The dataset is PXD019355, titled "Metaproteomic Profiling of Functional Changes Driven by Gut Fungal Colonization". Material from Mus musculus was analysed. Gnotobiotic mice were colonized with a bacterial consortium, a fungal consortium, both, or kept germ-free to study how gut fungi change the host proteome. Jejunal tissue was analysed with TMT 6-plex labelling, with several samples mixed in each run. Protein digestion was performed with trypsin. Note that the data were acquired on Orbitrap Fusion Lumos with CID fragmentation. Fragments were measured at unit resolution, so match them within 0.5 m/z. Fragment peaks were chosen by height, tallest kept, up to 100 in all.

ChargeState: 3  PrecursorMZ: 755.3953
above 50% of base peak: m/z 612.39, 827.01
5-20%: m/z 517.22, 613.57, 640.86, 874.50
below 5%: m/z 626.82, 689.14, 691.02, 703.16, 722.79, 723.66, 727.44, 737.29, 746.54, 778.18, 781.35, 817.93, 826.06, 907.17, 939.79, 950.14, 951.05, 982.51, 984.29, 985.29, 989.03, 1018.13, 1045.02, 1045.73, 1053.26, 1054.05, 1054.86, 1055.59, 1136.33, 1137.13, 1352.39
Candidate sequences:
- [TMT6plex]-ATDGEGYK[TMT6plex]PC[Carbamidomethyl]DPQVIR (99%)
Mods: a TMT 6/10/11-plex tag on the N-terminus, a TMT 6/10/11-plex tag on K8 and carbamidomethylation on C10
Formula: C92[13C]8H160N24[15N]2O31S
Mass error: -1.4 ppm
Explained intensity: 82%
Backbone bonds with an ion: 6 of 15
Source protein: Spectrin beta chain, non-erythrocytic 1 (Sptbn1, Q62261)
Cleavage: one end was not made by the enzyme
Order not shown by the fragments: A1-D3, G4-E5, G6-K8, P9-D11, P12-V14
Labelled peaks:
517.22	b3
612.39	y5
613.57	y5 13C
640.86	b8++
703.16	b5
781.35	y11++
817.93	b11-H2O++
827.01	b11++
874.50	y13++
984.29	y8
985.29	y8 13C
989.03	b14++
1045.73	b15++